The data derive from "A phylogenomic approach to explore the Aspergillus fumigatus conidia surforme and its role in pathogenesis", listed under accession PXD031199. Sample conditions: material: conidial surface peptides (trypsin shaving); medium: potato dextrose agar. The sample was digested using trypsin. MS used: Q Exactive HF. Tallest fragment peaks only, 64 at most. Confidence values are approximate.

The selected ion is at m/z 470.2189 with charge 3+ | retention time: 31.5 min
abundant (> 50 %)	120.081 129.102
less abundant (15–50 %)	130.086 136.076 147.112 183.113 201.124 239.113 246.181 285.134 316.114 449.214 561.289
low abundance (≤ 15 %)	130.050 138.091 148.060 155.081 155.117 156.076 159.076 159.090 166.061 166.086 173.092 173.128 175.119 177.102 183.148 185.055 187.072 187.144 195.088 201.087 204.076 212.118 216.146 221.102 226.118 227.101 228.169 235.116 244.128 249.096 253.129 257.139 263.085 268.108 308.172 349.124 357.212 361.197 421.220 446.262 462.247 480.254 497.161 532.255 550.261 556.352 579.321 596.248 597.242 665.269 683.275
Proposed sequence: EVTHM[Oxidation]SFDAEVK [90%]
Formula: C60H93N15O22S
Calculated monoisotopic mass: 1407.6340 Da
Mass error: +0.6 ppm
Measured neutral mass: 1407.635 Da
Peak identities: 147.112 (y1), 246.181 (y2), 446.262 (y4), 561.289 (y5), 129.102 (y1-H2O), 130.086 (y1-NH3), 228.169 (y2-H2O), 357.212 (y3-H2O), 449.214 (b4-H2O), 550.261 (b5-CH4SO), 596.248 (b5-H2O), 683.275 (b6-H2O), 201.124 (a2), 316.114 (int(DAE)), 120.081 (F immonium)